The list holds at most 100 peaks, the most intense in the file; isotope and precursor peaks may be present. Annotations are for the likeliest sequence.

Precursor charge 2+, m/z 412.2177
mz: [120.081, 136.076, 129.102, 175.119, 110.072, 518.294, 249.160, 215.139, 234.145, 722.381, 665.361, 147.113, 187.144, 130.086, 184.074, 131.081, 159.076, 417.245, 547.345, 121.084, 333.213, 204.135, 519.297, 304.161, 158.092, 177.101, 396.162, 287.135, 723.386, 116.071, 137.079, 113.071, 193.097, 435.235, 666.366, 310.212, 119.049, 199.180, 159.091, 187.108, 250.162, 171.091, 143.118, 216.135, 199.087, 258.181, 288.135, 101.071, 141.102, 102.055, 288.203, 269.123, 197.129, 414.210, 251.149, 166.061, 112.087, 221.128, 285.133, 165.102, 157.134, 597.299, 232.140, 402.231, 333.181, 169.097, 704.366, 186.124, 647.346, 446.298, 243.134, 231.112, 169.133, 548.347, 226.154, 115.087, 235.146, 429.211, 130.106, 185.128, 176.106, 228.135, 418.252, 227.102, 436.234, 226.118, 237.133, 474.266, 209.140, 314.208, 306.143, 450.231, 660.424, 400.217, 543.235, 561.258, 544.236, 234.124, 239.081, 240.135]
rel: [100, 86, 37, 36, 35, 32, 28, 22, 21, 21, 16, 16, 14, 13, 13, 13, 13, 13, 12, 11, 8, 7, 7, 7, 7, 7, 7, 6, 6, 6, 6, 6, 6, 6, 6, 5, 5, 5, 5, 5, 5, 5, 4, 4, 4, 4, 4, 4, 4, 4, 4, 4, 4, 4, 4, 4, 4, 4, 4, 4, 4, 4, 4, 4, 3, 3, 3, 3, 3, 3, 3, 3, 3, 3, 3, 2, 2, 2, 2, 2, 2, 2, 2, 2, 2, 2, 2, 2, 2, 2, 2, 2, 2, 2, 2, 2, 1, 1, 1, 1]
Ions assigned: imm. E 102.055, imm. R-NH3 112.087, imm. F 120.081, imm. F iso1 121.084, a2 131.081, y1-NH3 158.092, b2 159.076, y1 175.119, y2-NH3 287.135, y2 304.161, b3 306.143, y5^2 333.181, y3-NH3 400.217, y3 417.245, y3 iso1 418.252, y4 518.294, y4 iso1 519.297, y5-H2O 647.346, y5 665.361, y5 iso1 666.366, y6-H2O 704.366, y6 722.381, y6 iso1 723.386
Candidates:
1. TGFTLER, 0.99
Mods: none; Molecular formula: C36H58N10O12; Error: -3.3 ppm; Share of listed intensity explained: 37%; Backbone bonds with an ion: 6 of 6; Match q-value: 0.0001; Protein's organism: Neurospora crassa; Order not fixed by the main ion series: none

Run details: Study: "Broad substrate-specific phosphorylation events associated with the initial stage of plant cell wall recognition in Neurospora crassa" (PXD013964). The sample was taken from Neurospora crassa. Recorded for this sample: strain: FGSC 2489; genotype: wild type; medium: Vogel's salts, pre-grown on 2% sucrose; treatment: glucomannodextrins; dose: 2 mM; time: 2 minute. Protein digestion was performed with trypsin. The instrument was Q Exactive.